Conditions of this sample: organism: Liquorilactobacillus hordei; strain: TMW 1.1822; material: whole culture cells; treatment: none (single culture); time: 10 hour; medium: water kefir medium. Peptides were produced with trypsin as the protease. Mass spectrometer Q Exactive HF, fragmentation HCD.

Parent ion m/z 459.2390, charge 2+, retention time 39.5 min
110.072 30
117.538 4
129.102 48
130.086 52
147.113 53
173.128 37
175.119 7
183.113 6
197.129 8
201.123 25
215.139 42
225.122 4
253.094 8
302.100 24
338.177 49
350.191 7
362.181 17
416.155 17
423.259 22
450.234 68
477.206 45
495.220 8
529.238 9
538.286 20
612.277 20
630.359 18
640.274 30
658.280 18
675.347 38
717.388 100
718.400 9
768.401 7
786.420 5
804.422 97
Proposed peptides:
* ELHDYIK (secure)
Calculated mass: 916.4654 Da
Mass error: -2.2 ppm
Bond coverage: 5 of 6
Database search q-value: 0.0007
Protein match: Uncharacterized protein (BSQ49_11520, A0A3Q8CDF8)
Location: 6-12
Stretches of unproven order: E1-L2
Peak annotations:
imm. H	110.072
y1-H2O+	129.102
y1-NH3+	130.086
y1+	147.113
a2+	215.139
b2-H2O+	225.122
HD internal	253.094
y5++	338.177
b3-H2O+	362.181
HDY internal	416.155
y3+	423.259
precursor-H2O++	450.234
b4-H2O+	477.206
b4+	495.220
LHDY internal	529.238
y4+	538.286
b5-H2O+	640.274
b5+	658.280
y5+	675.347